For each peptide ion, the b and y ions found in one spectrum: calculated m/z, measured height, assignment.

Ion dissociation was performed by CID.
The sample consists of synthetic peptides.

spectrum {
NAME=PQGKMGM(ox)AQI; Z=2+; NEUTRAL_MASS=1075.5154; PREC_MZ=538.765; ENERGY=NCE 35
m/z,Int.,annotation
851.411,100,y8
473.218,71,b9++
490.239,35,y9++
226.119,35,b2
746.332,16,b7
817.370,16,b8
411.235,11,b4
666.295,7,y6
260.160,7,y2
283.140,7,b3
331.198,7,y3
426.209,6,y8++
979.470,5,y9
409.188,4,b8++
945.428,3,b9
397.699,3,y7++
599.297,3,b6
794.390,2,y7
373.670,2,b7++
300.152,2,b6++
}

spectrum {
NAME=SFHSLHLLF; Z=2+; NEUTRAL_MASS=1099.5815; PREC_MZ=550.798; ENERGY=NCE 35
m/z,Int.,annotation
468.259,100,b8++
411.716,32,b7++
433.748,14,y7++
822.426,12,b7
459.199,7,b4
935.510,6,b8
279.170,6,y2
709.342,5,b6
729.429,4,y6
355.174,4,b6++
529.313,3,y4
166.086,3,y1
372.167,2,b3
866.488,2,y7
392.254,1,y3
507.282,1,y8++
642.397,1,y5
572.283,1,b5
235.108,1,b2
265.160,1,y4++
365.218,1,y6++
230.103,1,b4++
}

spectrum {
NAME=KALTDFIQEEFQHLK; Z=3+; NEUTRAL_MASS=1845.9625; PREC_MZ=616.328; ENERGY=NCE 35
m/z,Int.,annotation
930.468,100,y7
676.366,92,b6
789.451,80,b7
672.383,74,y5
801.425,67,y6
659.843,49,y10++
1058.526,42,y8
529.298,29,b5
529.767,29,y8++
397.256,28,y3
525.314,27,y4
917.509,26,b8
767.880,25,y12++
794.394,23,b13++
260.197,16,y2
588.301,14,b10++
1046.552,13,b9
717.357,12,y11++
661.835,12,b11++
1175.594,10,b10
336.695,9,y5++
523.779,7,b9++
465.738,7,y7++
459.258,7,b8++
395.229,6,b7++
414.271,6,b4
313.223,5,b3
1171.611,5,y9
1322.663,3,b11
1450.721,2,b12
200.139,2,b2
263.161,2,y4++
1433.706,2,y11
725.864,1,b12++
1318.679,1,y10
199.132,1,y3++
265.153,1,b5++
1534.754,1,y12
207.639,1,b4++
1587.780,1,b13
}

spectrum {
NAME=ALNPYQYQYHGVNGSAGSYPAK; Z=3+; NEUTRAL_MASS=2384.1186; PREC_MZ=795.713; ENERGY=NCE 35
m/z,Int.,annotation
849.897,100,y16++
850.409,100,b7
913.926,49,y17++
299.171,33,b3
717.844,29,b12++
951.453,28,y10
768.365,26,y15++
622.805,23,y13++
1035.969,22,b19++
704.336,20,y14++
687.346,14,b6
837.410,12,y9
693.357,9,y7
780.389,8,y8
882.410,7,b16++
1107.543,7,y12
978.468,6,b8
559.287,5,b5
315.203,4,y3
565.298,4,y5
1141.531,4,b9
478.266,4,y4
846.892,3,b15++
639.799,3,b10++
396.224,3,b4
1050.521,2,y11
476.230,2,y10++
1244.602,2,y13
954.437,2,b18++
554.275,1,y12++
1434.680,1,b12
803.376,1,b14++
668.309,1,b11++
1407.665,1,y14
419.209,1,y9++
283.153,1,y5++
347.182,1,y7++
1535.724,1,y15
1084.495,1,b20++
390.698,1,y8++
1335.612,1,b11
}